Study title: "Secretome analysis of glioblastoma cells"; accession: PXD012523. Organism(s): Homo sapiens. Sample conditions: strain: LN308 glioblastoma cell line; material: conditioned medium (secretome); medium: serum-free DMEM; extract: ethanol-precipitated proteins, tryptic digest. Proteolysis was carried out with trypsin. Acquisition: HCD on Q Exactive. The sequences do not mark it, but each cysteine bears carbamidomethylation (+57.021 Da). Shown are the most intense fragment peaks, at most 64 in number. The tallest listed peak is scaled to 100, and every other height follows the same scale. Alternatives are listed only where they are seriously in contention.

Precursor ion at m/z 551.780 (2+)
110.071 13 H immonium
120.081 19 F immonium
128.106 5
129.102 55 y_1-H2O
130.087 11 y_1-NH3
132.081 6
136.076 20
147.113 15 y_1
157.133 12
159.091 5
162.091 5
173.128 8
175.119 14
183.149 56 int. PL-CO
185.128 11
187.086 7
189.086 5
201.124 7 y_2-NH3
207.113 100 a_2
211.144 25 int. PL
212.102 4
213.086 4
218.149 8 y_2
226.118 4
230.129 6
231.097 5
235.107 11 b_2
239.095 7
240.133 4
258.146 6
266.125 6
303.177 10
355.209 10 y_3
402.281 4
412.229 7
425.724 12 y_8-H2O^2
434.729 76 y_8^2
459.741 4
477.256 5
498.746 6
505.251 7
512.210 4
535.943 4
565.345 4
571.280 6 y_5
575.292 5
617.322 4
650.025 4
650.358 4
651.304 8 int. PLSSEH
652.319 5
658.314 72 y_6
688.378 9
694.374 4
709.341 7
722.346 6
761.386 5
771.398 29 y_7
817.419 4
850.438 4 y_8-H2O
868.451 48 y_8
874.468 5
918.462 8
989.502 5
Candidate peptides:
- SFPLSSEHAK | 0.99
PTMs: none; Molecular formula: C49H75N13O16; Theoretical neutral mass: 1101.5455 Da; Intensity explained: 68%; Taxon: Homo sapiens